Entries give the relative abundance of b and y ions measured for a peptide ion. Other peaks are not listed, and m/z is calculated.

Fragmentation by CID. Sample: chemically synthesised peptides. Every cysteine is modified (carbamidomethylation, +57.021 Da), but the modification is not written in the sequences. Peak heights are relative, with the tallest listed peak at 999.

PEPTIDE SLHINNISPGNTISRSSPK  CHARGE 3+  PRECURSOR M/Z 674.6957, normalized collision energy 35
201.1234 4 b2
226.1368 10 b4^2
244.1656 37 y2
283.1583 2 b5^2
287.6690 4 y5^2
331.1850 15 y6^2
331.1976 15 y3
338.1823 280 b3
340.1797 14 b6^2
396.7218 9 b7^2
418.2296 3 y4
438.2509 50 y8^2
440.2378 16 b8^2
451.2664 103 b4
495.2724 14 y9^2
517.2749 12 b10^2
523.7831 13 y10^2
565.3093 60 b5
572.3094 357 y11^2
574.2964 11 b11^2
574.3307 11 y5
615.8255 297 y12^2
624.8202 44 b12^2
661.3628 80 y6
679.3522 39 b6
681.3622 4 b13^2
729.3890 124 y14^2
774.4468 85 y7
786.4105 999 y15^2
792.4363 105 b7
842.9525 830 y16^2
846.4448 20 b16^2
875.4945 40 y8
879.4683 116 b8
889.9608 139 b17^2
911.4819 243 y17^2
938.4872 18 b18^2
976.5211 2 b9
989.5374 13 y9
1033.5425 8 b10
1046.5588 13 y10
1143.6117 72 y11
1147.5854 8 b11
1230.6437 14 y12
1248.6332 10 b12
1343.7278 4 y13

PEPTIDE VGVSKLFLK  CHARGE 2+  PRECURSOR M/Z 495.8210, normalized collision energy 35
147.1128 34 y1
157.0972 23 b2
256.1656 38 b3
260.1969 46 y2
292.6920 1 b6^2
343.1976 24 b4
366.2262 1 b7^2
368.2418 47 y6^2
407.2653 75 y3
417.7760 420 y7^2
422.7682 16 b8^2
446.2867 999 y8^2
471.2926 37 b5
520.3494 120 y4
584.3766 59 b6
648.4443 104 y5
731.4450 77 b7
735.4763 489 y6
834.5447 88 y7
844.5291 269 b8
891.5662 89 y8

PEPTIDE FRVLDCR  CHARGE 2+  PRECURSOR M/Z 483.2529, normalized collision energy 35
175.1190 19 y1
282.1339 1 y4^2
304.1768 21 b2
316.1818 1 b5^2
335.1496 871 y2
403.2452 8 b3
409.7187 6 y6^2
450.1765 44 y3
516.3293 44 b4
563.2606 18 y4
631.3562 999 b5
662.3290 41 y5
791.3868 33 b6
818.4301 4 y6

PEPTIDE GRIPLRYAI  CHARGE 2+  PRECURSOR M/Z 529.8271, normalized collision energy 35
203.1390 40 y2
214.1299 288 b2
269.1790 20 b5^2
318.1974 2 y5^2
327.2139 119 b3
347.2296 492 b6^2
366.7238 120 y6^2
423.2658 39 y7^2
424.2667 16 b4
428.7612 131 b7^2
464.2798 369 b8^2
501.3164 148 y8^2
522.3035 97 y4
537.3508 95 b5
635.3875 57 y5
693.4518 17 b6
732.4403 999 y6
845.5244 559 y7
856.5152 9 b7
927.5523 21 b8

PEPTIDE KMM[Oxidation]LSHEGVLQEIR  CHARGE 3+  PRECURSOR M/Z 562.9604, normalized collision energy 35
175.1190 22 y1
204.0927 3 b3^2
209.1264 13 y3^2
260.1427 14 b2
273.1557 4 y4^2
288.2030 59 y2
304.1508 15 b5^2
329.6978 29 y5^2
372.6802 29 b6^2
379.2320 11 y6^2
407.1781 36 b3
417.2456 71 y3
437.2015 90 b7^2
465.7122 60 b8^2
515.2465 159 b9^2
520.2622 26 b4
540.7935 76 y9^2
545.3042 999 y4
571.7885 16 b10^2
584.3094 11 y10^2
607.2942 34 b5
640.8515 20 y11^2
658.3882 172 y5
700.3391 65 b12^2
714.3692 63 y12^2
744.3531 61 b6
756.8811 27 b13^2
757.4567 48 y6
779.8895 93 y13^2
814.4781 126 y7
873.3958 35 b7
930.4172 4 b8
943.5208 35 y8
1029.4856 9 b9
1080.5796 3 y9
1142.5697 3 b10
1167.6117 2 y10
1280.6957 1 y11

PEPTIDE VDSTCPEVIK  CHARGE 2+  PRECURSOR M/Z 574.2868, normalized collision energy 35
215.1026 245 b2
260.1969 150 y2
293.1840 1 y5^2
302.1347 76 b3
359.2653 61 y3
373.1993 83 y6^2
403.1823 60 b4
423.7231 27 y7^2
467.2391 493 y8^2
488.3079 15 y4
524.7526 83 y9^2
563.2130 189 b5
585.3607 861 y5
660.2657 4 b6
745.3913 836 y6
789.3083 47 b7
846.4390 305 y7
888.3768 160 b8
933.4710 999 y8
1001.4608 193 b9
1048.4979 150 y9

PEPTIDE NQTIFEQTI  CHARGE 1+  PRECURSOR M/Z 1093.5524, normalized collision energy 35
344.1565 56 b3
361.2082 12 y3
457.2405 44 b4
490.2508 29 y4
604.3090 151 b5
637.3192 252 y5
733.3515 281 b6
750.4033 151 y6
851.4509 143 y7
861.4101 594 b7
962.4578 999 b8
979.5095 44 y8

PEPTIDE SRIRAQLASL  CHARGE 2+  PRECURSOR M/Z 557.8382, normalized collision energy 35
219.1339 260 y2
244.1404 110 b2
290.1711 32 y3
292.6850 49 b5^2
356.7143 246 b6^2
403.2551 30 y4
413.2563 181 b7^2
436.2716 23 y8^2
448.7749 546 b8^2
492.2909 999 b9^2
513.3256 179 b4
514.3222 116 y9^2
531.3137 99 y5
584.3627 69 b5
602.3508 22 y6
712.4213 19 b6
758.4519 110 y7
825.5054 12 b7
871.5359 365 y8
896.5425 12 b8
983.5745 6 b9